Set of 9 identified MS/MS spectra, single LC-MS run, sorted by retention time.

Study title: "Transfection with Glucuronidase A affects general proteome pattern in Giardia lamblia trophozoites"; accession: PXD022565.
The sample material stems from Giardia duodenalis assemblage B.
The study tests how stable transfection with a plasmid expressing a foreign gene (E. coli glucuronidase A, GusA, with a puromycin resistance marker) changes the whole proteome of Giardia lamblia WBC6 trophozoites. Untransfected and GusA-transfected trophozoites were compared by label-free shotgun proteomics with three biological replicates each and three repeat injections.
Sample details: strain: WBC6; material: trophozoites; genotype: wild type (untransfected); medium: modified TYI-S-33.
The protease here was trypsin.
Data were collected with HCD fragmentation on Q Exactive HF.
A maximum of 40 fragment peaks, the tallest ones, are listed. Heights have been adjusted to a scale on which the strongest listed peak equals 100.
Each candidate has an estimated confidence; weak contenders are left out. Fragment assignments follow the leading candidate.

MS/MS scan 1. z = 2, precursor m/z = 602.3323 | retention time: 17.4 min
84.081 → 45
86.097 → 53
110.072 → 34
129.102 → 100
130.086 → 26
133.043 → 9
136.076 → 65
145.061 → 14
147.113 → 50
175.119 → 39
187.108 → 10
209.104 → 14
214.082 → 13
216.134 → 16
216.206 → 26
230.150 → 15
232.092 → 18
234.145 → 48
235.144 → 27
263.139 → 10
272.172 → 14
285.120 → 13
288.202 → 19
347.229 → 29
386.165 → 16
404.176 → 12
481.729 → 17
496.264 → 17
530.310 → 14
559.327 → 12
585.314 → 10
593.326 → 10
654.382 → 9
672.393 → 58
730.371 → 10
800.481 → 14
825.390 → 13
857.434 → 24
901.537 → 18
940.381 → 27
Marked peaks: 147.113 is y1, 234.145 is y2, 347.229 is y3, 672.393 is y6, 800.481 is y7, 901.537 is y8, 530.310 is y10++, 145.061 is b2, 232.092 is b3, 404.176 is b5, 857.434 is b9, 129.102 is y1-H2O, 130.086 is y1-NH3, 216.134 is y2-H2O, 654.382 is y6-H2O, 214.082 is b3-H2O, 285.120 is b4-H2O, 386.165 is b5-H2O, 593.326 is parent-H2O++, 230.150 is TK internal, 84.081 is immonium K-NH3, 86.097 is immonium L/I
Sequence: SGSATKPLDISK (almost certain)
Modified residues: none
Precursor error: -0.5 ppm
Intensity explained: 62%

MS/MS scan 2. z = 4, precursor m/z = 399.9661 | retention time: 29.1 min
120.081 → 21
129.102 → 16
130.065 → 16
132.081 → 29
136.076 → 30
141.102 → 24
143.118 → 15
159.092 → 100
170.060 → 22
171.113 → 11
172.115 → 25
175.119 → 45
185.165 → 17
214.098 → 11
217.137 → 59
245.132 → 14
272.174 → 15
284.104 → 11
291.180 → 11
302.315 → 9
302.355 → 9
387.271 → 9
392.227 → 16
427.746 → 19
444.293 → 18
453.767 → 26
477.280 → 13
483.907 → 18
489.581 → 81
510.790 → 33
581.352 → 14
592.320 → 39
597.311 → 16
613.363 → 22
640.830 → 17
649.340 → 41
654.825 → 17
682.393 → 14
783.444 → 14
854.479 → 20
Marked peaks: 175.119 is y1, 387.271 is y3, 613.363 is y5, 453.767 is y7++, 510.790 is y8++, 592.320 is y9++, 649.340 is y10++, 640.830 is y10-NH3++, 272.174 is a2, 136.076 is immonium Y, 159.092 is immonium W
Sequence: LWNYNHRPELVR (almost certain)
Modified residues: none
Precursor error: +2.0 ppm
Intensity explained: 39%
Another precursor seems to contribute: MLVATTHLGVR/3 at m/z 399.90, with 245.132 is b2, 444.293 is y4, 581.352 is y5, 783.444 is y7, 854.479 is y8

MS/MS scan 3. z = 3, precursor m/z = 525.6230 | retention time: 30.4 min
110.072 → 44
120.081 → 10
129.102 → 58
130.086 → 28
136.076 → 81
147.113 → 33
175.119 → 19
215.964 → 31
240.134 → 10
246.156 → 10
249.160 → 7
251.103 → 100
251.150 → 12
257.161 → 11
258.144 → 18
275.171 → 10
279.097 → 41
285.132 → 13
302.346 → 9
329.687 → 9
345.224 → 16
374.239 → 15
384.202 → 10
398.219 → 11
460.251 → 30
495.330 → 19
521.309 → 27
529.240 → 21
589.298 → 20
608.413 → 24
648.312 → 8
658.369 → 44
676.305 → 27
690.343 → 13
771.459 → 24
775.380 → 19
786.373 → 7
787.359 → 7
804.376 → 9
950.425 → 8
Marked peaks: 175.119 is y1, 246.156 is y2, 345.224 is y3, 460.251 is y4, 589.298 is y5, 690.343 is y6, 804.376 is y7, 495.330 is b5, 608.413 is b6, 786.373 is y7-H2O, 787.359 is y7-NH3, 950.425 is y8-NH3, 136.076 is immonium Y
Sequence: KGPLVIYNTEDVAR (almost certain)
Modified residues: none
Precursor error: +0.5 ppm
Intensity explained: 29%
Another precursor seems to contribute: DYLHFVQK/2 at m/z 525.28, with 147.113 is y1, 275.171 is y2, 279.097 is b2, 374.239 is y3, 521.309 is y4, 529.240 is b4, 658.369 is y5, 676.305 is b5, 775.380 is b6

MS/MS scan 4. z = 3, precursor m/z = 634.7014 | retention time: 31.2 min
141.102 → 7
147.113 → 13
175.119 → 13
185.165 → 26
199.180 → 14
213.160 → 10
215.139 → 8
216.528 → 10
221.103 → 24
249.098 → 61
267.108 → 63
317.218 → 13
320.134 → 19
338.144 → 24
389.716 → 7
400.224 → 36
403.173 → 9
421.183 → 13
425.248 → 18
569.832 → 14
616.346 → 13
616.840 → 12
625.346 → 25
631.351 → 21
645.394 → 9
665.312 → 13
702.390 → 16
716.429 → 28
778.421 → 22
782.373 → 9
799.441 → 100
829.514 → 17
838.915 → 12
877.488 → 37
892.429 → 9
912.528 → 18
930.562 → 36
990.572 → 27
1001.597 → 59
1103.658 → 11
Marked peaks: 175.119 is y1, 631.351 is y5, 702.390 is y6, 799.441 is y7, 400.224 is y7++, 912.528 is y8, 213.160 is b2, 778.421 is b7, 389.716 is b7++, 877.488 is b8, 990.572 is b9, 1103.658 is b10, 185.165 is a2
Sequence: IVQTAHQVILPASQIQR (almost certain)
Modified residues: none
Precursor error: -1.2 ppm
Intensity explained: 38%
Another precursor seems to contribute: EHATLANTLGIK/2 at m/z 634.35, with 147.113 is y1, 267.108 is b2, 317.218 is y3, 338.144 is b3, 645.394 is y6, 716.429 is y7, 829.514 is y8, 930.562 is y9, 1001.597 is y10

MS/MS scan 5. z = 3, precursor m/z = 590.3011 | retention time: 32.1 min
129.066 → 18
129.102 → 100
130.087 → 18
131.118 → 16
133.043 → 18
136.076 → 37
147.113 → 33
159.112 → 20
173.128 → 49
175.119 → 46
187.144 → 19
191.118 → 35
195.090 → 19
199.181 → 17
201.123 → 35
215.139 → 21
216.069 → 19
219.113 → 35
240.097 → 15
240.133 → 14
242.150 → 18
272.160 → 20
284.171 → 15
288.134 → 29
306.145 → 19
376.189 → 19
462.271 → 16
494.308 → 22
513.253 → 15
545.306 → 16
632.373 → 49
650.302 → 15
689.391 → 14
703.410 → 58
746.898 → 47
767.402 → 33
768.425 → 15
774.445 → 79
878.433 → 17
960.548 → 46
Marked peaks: 147.113 is y1, 284.171 is y2, 494.308 is y4, 767.402 is y7, 242.150 is b2, 129.102 is y1-H2O, 130.087 is y1-NH3, 878.433 is y8-NH3
Sequence: LQDFLEQQGSEPIHK (highly likely)
Modified residues: none
Precursor error: +1.3 ppm
Intensity explained: 22%

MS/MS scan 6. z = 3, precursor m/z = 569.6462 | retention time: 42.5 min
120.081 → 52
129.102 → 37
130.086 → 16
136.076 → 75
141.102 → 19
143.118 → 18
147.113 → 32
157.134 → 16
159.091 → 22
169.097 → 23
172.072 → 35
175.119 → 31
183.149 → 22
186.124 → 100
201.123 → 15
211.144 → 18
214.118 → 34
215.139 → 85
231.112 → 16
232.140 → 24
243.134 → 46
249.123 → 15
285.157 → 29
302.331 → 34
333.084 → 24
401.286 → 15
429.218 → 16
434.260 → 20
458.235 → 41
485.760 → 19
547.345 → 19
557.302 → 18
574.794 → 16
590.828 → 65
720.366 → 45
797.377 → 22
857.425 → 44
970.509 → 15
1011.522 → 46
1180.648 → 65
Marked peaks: 175.119 is y1, 232.140 is y2, 458.235 is y4, 557.302 is y5, 720.366 is y6, 857.425 is y7, 429.218 is y7++, 970.509 is y8, 485.760 is y8++, 1180.648 is y10, 590.828 is y10++, 243.134 is b2, 215.139 is a2, 172.072 is NG internal, 183.149 is IP-CO internal, 211.144 is IP internal, 285.157 is NGI internal, 136.076 is immonium Y
Sequence: LENGIPILHYVPEGR (almost certain)
Modified residues: none
Precursor error: +0.9 ppm
Intensity explained: 53%

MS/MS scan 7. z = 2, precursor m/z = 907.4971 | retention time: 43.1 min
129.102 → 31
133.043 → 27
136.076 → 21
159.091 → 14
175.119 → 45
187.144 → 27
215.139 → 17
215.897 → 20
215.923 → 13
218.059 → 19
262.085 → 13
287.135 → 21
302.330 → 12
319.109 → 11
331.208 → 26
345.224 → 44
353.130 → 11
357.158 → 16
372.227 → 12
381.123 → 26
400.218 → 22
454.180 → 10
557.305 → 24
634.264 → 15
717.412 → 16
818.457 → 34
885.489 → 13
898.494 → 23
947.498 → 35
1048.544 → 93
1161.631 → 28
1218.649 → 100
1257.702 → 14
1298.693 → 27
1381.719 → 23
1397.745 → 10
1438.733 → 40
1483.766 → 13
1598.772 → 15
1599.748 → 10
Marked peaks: 175.119 is y1, 331.208 is y3, 557.305 is y5, 287.135 is b3, 400.218 is b4, 1257.702 is b12, 1298.693 is y12-NH3, 1397.745 is y13-NH3, 372.227 is a4, 898.494 is parent-H2O++
Sequence: ATNLVGTLMLSRPEVGR (highly likely)
Modified residues: none
Precursor error: -4.6 ppm
Intensity explained: 22%

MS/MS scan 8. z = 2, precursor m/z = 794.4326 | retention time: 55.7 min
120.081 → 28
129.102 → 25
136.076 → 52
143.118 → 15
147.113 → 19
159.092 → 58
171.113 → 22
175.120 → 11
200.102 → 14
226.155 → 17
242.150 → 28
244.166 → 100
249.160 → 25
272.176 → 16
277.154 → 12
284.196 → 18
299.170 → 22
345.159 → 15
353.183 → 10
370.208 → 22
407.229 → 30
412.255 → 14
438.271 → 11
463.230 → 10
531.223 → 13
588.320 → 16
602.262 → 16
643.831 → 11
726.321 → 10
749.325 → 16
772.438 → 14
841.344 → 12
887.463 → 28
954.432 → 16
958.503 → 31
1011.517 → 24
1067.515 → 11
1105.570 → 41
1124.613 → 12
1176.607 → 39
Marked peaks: 147.113 is y1, 244.166 is y2, 588.320 is y5, 772.438 is y7, 958.503 is y9, 1105.570 is y10, 1176.607 is y11, 171.113 is b2, 284.196 is b3, 412.255 is b4, 887.463 is b9, 129.102 is y1-H2O, 226.155 is y2-H2O, 643.831 is y12-H2O++, 143.118 is a2, 200.102 is QA internal, 242.150 is IQ internal, 299.170 is GIQ internal, 345.159 is AIC(cam) internal, 370.208 is GIQA internal, 120.081 is immonium F
Sequence: LGIQAFADAIC(cam)AIPK (almost certain)
Modified residues: carbamidomethylation on C11
Precursor error: +1.0 ppm
Intensity explained: 60%

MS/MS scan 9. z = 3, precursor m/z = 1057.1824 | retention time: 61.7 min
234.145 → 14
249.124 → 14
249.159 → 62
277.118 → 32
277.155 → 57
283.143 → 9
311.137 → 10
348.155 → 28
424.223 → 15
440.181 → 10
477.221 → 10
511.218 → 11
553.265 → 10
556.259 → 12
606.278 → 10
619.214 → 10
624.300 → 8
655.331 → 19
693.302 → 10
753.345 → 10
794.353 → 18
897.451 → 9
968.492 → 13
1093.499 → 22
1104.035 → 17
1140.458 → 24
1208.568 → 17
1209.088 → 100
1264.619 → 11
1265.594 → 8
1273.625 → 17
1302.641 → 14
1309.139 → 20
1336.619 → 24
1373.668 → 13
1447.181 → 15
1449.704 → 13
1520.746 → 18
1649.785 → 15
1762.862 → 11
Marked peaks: 234.145 is y2, 606.278 is y5, 693.302 is y6, 794.353 is y7, 1093.499 is y10, 1336.619 is y12, 1449.704 is y13, 1762.862 is y16, 1104.035 is y20++, 1209.088 is y22++, 1273.625 is y23++, 1309.139 is y24++, 1373.668 is y25++, 1447.181 is y26++, 277.155 is b2, 424.223 is b3, 553.265 is b4, 624.300 is b5, 753.345 is b6, 1520.746 is b13, 1649.785 is b14, 1264.619 is y23-H2O++, 249.159 is a2, 249.124 is FE-CO internal, 277.118 is FE internal, 283.143 is YF-CO internal, 311.137 is YF internal, 348.155 is FEA internal, 440.181 is YFE internal, 511.218 is YFEA internal, 556.259 is PISEE internal, 655.331 is PISEEV internal
Sequence: LYFEAEPISEEVIEAIKDGEITSEQDSK (almost certain)
Modified residues: none
Precursor error: +0.5 ppm
Intensity explained: 86%